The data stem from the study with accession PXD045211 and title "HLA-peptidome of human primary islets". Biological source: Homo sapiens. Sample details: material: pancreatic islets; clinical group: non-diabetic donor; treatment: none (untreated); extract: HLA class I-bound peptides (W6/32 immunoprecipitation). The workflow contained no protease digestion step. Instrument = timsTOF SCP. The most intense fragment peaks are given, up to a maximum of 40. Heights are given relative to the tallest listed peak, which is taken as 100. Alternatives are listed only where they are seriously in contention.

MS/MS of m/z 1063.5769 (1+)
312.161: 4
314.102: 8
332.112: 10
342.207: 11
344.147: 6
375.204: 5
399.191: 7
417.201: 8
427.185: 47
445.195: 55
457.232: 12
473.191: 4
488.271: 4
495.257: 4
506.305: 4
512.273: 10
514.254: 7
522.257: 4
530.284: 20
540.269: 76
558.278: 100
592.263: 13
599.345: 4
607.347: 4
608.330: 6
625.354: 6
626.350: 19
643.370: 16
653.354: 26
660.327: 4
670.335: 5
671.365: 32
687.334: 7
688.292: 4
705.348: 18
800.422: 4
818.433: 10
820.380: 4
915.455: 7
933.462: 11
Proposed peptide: IIDDTIFNL - almost certain
PTMs: none
Formula: C49H78N10O16
Theoretical neutral mass: 1062.5597 Da
Explained intensity: 72%
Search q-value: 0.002
Source protein: NPC intracellular cholesterol transporter 1 (NPC1, O15118)
Protein positions: 1094-1102
Measured neutral mass: 1062.570 Da
Residues the ladder does not order: I1-D3, N8-L9
What each peak is:
312.161: 4 ?
314.102: 8 internal DDT-18
332.112: 10 internal DDT
342.207: 11 b3
344.147: 6 internal IDD
375.204: 5 y3-18
399.191: 7 ?
417.201: 8 ?
427.185: 47 ?
445.195: 55 internal IDDT
457.232: 12 b4
473.191: 4 ?
488.271: 4 ?
495.257: 4 ?
506.305: 4 y4
512.273: 10 ?
514.254: 7 ?
522.257: 4 ?
530.284: 20 a5
540.269: 76 b5-18
558.278: 100 b5
592.263: 13 ?
599.345: 4 ?
607.347: 4 y5
608.330: 6 ?
625.354: 6 ?
626.350: 19 ?
643.370: 16 a6
653.354: 26 b6-18
660.327: 4 ?
670.335: 5 ?
671.365: 32 b6
687.334: 7 ?
688.292: 4 ?
705.348: 18 y6-17
800.422: 4 b7-18
818.433: 10 b7
820.380: 4 y7-17
915.455: 7 b8-17
933.462: 11 y8-17